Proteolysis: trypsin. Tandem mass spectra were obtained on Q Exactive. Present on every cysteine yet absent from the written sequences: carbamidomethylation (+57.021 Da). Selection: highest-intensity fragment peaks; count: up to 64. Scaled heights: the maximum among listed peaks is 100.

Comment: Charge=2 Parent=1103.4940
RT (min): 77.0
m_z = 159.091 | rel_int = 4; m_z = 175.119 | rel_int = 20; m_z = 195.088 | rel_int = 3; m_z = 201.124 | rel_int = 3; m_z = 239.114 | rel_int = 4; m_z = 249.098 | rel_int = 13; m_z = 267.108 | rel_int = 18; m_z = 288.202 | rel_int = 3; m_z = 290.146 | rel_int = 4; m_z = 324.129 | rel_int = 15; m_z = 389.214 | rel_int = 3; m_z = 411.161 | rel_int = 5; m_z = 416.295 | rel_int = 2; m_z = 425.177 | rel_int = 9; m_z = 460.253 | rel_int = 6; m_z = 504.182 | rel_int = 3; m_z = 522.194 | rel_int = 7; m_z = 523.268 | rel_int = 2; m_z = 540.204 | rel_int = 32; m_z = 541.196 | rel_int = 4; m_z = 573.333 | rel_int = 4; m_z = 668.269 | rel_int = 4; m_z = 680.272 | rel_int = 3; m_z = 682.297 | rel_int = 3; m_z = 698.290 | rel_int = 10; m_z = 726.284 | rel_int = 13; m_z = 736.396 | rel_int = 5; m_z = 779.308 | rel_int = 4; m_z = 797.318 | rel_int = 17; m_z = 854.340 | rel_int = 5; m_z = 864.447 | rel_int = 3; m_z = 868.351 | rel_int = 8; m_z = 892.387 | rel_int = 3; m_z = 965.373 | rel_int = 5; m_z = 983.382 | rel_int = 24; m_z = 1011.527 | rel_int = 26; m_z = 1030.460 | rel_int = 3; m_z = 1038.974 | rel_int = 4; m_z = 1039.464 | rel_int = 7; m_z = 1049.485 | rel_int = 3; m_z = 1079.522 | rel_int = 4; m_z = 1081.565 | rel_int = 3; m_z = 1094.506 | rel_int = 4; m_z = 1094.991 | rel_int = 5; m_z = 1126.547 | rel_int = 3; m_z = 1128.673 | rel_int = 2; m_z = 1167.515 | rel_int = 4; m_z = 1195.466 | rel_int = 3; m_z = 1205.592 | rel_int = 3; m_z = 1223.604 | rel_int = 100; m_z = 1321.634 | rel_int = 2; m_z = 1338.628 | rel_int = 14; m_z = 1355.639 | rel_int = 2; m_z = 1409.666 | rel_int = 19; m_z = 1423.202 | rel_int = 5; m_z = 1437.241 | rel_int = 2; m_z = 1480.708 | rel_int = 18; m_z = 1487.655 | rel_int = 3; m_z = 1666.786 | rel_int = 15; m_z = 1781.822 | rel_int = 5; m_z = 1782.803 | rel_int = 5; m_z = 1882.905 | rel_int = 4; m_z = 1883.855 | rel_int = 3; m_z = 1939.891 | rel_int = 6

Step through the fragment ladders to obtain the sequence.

The precursor, m/z 1103.4940 with charge state 2+, has neutral mass 2204.973 Da.

The y series goes from the C-terminus, and its starting value is water plus a proton (19.018):
y1 175.119: +156.101 = R
y2 290.146: +115.027 = D
y3 389.214: +99.068 = V
y4 460.253: +71.039 = A
y5 573.333: +113.080 = L/I
y6 736.396: +163.063 = Y
y7 864.447: +128.051 = Q
y8 1011.527: +147.080 = F
y9 1126.547: +115.020 = D
y10 1223.604: +97.057 = P
y11 1338.628: +115.024 = D
y12 1409.666: +71.038 = A
y13 1480.708: +71.042 = A
y14 1666.786: +186.078 = W
y15 1781.822: +115.036 = D
y17 1939.891: +158.069 = perhaps A + S, or G + T (order unknown)
Mass difference, last y ion to MH+: 266.09 = perhaps E + H (order unknown)

b series, N-terminal residue first, counted from a proton (1.007):
b2 267.108: +266.101 = perhaps E + H (order unknown)
b3 324.129: +57.021 = G
b4 425.177: +101.048 = T
b5 540.204: +115.027 = D
b6 726.284: +186.080 = W
b7 797.318: +71.034 = A
b8 868.351: +71.033 = A
b9 983.382: +115.031 = D
b11 1195.466: +212.084 = perhaps D + P (order unknown)

Together the steps give (266.101 Da)GTDWAADPDFQYLAVDR, with each open stretch written as its mass. L = Leu or Ile.

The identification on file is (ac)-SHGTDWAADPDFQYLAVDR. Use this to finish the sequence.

Gap 266.101 -> (ac)-SH (266.102)
Peptide mass: 2204.976 Da (calculated).

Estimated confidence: firm
Peak identities: 175.119 (y_1) | 290.146 (y_2) | 389.214 (y_3) | 460.253 (y_4) | 573.333 (y_5) | 736.396 (y_6) | 864.447 (y_7) | 1011.527 (y_8) | 1126.547 (y_9) | 1223.604 (y_10) | 1338.628 (y_11) | 1409.666 (y_12) | 1480.708 (y_13) | 1666.786 (y_14) | 1781.822 (y_15) | 1939.891 (y_17) | 1038.974 (y_18++) | 267.108 (b_2) | 324.129 (b_3) | 425.177 (b_4) | 540.204 (b_5) | 726.284 (b_6) | 797.318 (b_7) | 868.351 (b_8) | 983.382 (b_9) | 1195.466 (b_11) | 1205.592 (y_10-H2O) | 1030.460 (y_18-NH3++) | 249.098 (b_2-H2O) | 522.194 (b_5-H2O) | 779.308 (b_7-H2O) | 965.373 (b_9-H2O) | 239.114 (a_2) | 698.290 (a_6) | 1094.991 (precursor-NH3++) | 195.088 (HG internal) | 411.161 (HGTD internal) | 159.091 (W immonium)